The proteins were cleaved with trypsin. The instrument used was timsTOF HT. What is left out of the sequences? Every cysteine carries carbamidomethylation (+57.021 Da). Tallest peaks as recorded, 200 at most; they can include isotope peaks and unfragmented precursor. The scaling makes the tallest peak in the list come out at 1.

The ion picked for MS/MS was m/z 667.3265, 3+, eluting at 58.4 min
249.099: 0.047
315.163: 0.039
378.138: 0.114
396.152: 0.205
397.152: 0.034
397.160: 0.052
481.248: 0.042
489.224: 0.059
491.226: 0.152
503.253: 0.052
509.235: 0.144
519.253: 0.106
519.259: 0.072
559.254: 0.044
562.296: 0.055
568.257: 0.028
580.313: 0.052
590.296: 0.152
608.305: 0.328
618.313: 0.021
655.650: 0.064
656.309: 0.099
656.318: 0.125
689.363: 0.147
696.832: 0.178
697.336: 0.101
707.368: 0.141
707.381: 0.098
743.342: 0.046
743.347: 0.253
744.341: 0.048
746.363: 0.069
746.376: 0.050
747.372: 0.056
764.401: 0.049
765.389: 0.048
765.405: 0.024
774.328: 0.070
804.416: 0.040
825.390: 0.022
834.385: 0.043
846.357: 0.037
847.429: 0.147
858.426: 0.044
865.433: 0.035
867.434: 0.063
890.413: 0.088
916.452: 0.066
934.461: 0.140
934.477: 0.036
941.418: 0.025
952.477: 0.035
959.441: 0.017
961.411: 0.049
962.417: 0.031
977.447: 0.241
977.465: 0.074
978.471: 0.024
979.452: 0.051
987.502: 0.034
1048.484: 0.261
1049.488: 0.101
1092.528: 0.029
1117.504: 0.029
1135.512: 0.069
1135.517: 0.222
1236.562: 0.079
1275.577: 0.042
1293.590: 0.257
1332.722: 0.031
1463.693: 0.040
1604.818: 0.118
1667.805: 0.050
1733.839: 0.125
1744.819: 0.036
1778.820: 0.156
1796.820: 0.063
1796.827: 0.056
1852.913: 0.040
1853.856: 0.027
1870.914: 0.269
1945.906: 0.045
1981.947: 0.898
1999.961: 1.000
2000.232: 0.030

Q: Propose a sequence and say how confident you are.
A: EHELVVGTSASFSHWEGK (0.99)

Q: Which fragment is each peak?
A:
* 249.099 = b2-H2O+
* 315.163 = y3-H2O+
* 378.138 = b3-H2O+
* 396.152 = b3+
* 397.152 = b3+ 13C
* 397.160 = b3+ 13C
* 489.224 = y8++
* 491.226 = b4-H2O+
* 503.253 = b10-H2O++
* 509.235 = b4+
* 519.259 = y4+
* 559.254 = y10-H2O++
* 568.257 = y10++
* 580.313 = a5+
* 590.296 = b5-H2O+
* 608.305 = b5+
* 656.318 = y5+
* 689.363 = b6-H2O+
* 696.832 = y13++
* 697.336 = y13++ 13C
* 707.368 = b6+
* 743.347 = y6+
* 746.363 = y14++
* 746.376 = b7-H2O+
* 764.401 = b7+
* 765.405 = b7+ 13C
* 825.390 = b15-H2O++
* 834.385 = b15++
* 847.429 = b8-H2O+
* 858.426 = y16-H2O++
* 865.433 = b8+
* 867.434 = y16++
* 890.413 = y7+
* 934.461 = b9-H2O+
* 952.477 = b9+
* 959.441 = y8-H2O+
* 977.447 = y8+
* 1048.484 = y9+
* 1049.488 = y9+ 13C
* 1092.528 = b11-H2O+
* 1117.504 = y10-H2O+
* 1135.517 = y10+
* 1236.562 = y11+
* 1275.577 = y12-H2O+
* 1293.590 = y12+
* 1463.693 = b14-H2O+
* 1604.818 = y15+
* 1667.805 = b15+
* 1733.839 = y16+
* 1778.820 = b16-H2O+
* 1796.827 = b16+
* 1852.913 = y17-H2O+
* 1853.856 = b17+
* 1870.914 = y17+
* 1999.961 = precursor+

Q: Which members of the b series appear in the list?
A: b3, b4, b5, b6, b7, b8, b9, b15, b16 and b17.

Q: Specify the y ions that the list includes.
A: y4, y5, y6, y7, y8, y9, y10, y11, y12, y13, y14, y15, y16 and y17.